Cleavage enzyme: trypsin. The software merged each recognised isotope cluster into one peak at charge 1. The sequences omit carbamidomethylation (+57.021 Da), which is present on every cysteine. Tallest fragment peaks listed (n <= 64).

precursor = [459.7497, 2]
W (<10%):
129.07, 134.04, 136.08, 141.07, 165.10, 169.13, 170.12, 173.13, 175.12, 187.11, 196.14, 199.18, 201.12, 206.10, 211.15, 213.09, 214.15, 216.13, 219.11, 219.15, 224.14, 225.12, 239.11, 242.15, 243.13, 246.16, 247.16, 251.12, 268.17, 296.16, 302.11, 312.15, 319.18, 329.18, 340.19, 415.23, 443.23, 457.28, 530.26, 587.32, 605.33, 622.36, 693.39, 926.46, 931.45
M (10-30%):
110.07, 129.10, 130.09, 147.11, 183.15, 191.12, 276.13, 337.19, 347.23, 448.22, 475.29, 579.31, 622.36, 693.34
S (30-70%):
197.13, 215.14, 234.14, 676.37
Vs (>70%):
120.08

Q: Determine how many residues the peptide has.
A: Its length is 7 residues.

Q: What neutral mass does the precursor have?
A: By the relation M = (m/z − 1.00728) × 2, M is 917.485 Da.

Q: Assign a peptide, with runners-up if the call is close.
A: ELPLEW[Trp->Kynurenin]K
Match probability: 90%

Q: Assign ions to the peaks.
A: 129.10: y(1)-18, 130.09: y(1)-17, 147.11: y(1), 215.14: a(2), 225.12: b(2)-18, 243.13: b(2), 319.18: y(2)-18, 337.19: y(2), 340.19: b(3), 448.22: y(3)-18, 530.26: int. PLEW[Trp->Kynurenin], 579.31: y(4), 676.37: y(5)

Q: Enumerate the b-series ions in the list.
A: b2 and b3.

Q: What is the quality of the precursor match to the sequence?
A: Using the theoretical m/z of 459.7502, one obtains an error of -1.1 ppm.